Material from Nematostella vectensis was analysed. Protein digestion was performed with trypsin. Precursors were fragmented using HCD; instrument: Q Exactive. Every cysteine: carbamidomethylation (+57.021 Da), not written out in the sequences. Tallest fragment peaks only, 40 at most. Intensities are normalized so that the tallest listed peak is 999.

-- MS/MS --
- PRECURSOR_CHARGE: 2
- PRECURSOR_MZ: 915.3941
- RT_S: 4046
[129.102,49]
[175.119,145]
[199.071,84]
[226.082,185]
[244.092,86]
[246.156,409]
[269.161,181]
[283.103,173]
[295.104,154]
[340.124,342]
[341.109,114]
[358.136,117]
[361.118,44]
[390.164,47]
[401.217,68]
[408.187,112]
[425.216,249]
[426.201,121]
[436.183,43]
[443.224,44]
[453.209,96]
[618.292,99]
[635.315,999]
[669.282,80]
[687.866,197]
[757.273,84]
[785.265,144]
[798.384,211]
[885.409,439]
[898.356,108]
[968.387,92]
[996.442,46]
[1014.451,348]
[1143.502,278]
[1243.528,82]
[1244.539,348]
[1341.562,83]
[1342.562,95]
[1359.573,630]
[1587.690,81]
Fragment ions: 175.119 y1 | 246.156 y2 | 635.315 y5 | 798.384 y6 | 885.409 y7 | 1014.451 y8 | 1143.502 y9 | 1244.539 y10 | 1359.573 y11 | 244.092 b2 | 358.136 b4 | 618.292 y5-NH3 | 996.442 y8-H2O | 1341.562 y11-H2O | 1342.562 y11-NH3 | 226.082 b2-H2O | 283.103 b3-H2O | 340.124 b4-H2O | 341.109 b4-NH3 | 453.209 b5-H2O | 669.282 b7-H2O | 390.164 internal PYE
Match: ENGGIDTEESYPYEAR
Certainty: near certain
Close rivals: none close
Modifications: none | Molecular formula: C77H112N20O32 | Explained intensity: 73% | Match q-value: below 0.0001